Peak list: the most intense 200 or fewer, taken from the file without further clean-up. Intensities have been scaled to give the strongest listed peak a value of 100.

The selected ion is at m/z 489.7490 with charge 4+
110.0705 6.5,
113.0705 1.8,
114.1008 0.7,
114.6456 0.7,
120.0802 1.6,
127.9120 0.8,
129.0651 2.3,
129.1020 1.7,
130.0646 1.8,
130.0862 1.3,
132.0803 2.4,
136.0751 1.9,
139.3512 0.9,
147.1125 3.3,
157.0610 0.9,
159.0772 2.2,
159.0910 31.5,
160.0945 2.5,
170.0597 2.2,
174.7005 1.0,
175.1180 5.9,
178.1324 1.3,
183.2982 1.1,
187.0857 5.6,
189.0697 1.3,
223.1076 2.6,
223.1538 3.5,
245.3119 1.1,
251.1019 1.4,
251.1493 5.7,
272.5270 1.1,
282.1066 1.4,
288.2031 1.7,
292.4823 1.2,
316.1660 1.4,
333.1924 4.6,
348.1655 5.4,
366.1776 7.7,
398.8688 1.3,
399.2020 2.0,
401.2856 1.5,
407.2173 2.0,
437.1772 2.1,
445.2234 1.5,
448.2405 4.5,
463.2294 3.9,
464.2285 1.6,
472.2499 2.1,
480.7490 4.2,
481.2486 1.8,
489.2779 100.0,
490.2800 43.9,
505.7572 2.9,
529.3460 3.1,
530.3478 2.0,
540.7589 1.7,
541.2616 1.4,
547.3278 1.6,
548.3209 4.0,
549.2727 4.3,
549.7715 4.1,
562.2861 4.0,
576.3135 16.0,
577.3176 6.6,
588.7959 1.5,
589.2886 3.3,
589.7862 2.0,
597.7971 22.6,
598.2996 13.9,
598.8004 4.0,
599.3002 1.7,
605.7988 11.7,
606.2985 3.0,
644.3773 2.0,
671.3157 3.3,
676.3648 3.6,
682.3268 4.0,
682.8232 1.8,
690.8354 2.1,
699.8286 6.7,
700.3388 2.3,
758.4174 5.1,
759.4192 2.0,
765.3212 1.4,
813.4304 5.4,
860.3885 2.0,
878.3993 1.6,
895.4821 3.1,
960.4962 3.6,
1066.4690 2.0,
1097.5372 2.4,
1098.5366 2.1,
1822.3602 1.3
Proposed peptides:
1) HIDPLWPSDHNDQLLR, high, 99%
Calculated monoisotopic mass: 1954.9650 Da | Mass error: +1.0 ppm | Share of listed intensity explained: 45% | Backbone bonds with an ion: 14 of 15 | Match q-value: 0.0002 | Measured neutral mass: 1954.967 Da
Matched peaks:
- y1, 175.1180
- y2, 288.2031
- y3, 401.2856
- y4, 529.3460
- y5, 644.3773
- y6, 758.4174
- y7, 895.4821
- y7++, 448.2405
- y8++, 505.7572
- y9, 1097.5372
- y9++, 549.2727
- y10++, 597.7971
- y10+++, 398.8688
- y11++, 690.8354
- b2, 251.1493
- b3, 366.1776
- b4, 463.2294
- b5, 576.3135
- y9-NH3++, 540.7589
- y10-H2O++, 588.7959
- y10-NH3++, 589.2886
- y11-NH3++, 682.3268
- b3-H2O, 348.1655
- b4-H2O, 445.2234
- a2, 223.1538
- a5, 548.3209
- int PSDH, 437.1772
- immonium H, 110.0705
- immonium W, 159.0910
- immonium W isotope, 160.0945
- y10+++ isotope, 399.2020
- b4 isotope, 464.2285
- y4 isotope, 530.3478
- y9-NH3++ isotope, 541.2616
- y9++ isotope, 549.7715
- b5 isotope, 577.3176
- y10-NH3++ isotope, 589.7862
- y10++ isotope, 598.2996
- y10++ 2nd isotope, 598.8004
- y10++ 3rd isotope, 599.3002
- y11-NH3++ isotope, 682.8232
- y6 isotope, 759.4192
- y9 isotope, 1098.5366
Probably mixed in: AGMSYFHETIWK [z=3] - b2 129.0651, y1 147.1125, y2 333.1924, y4 547.3278, y5 676.3648, y6 813.4304, y7 960.4962

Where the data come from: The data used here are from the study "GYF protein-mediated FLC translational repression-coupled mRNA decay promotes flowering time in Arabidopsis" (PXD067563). The sample was obtained from Arabidopsis thaliana. Experimental condition: material: seedlings; time: 1 week old; genotype: gyf-1 complemented with pGYF1-GYF1-GFP; treatment: GFP-Trap pull-down; extract: GFP-Trap immunoprecipitate, on-bead digest. The proteins had been digested by trypsin. Spectra from Orbitrap Eclipse, fragmentation method HCD.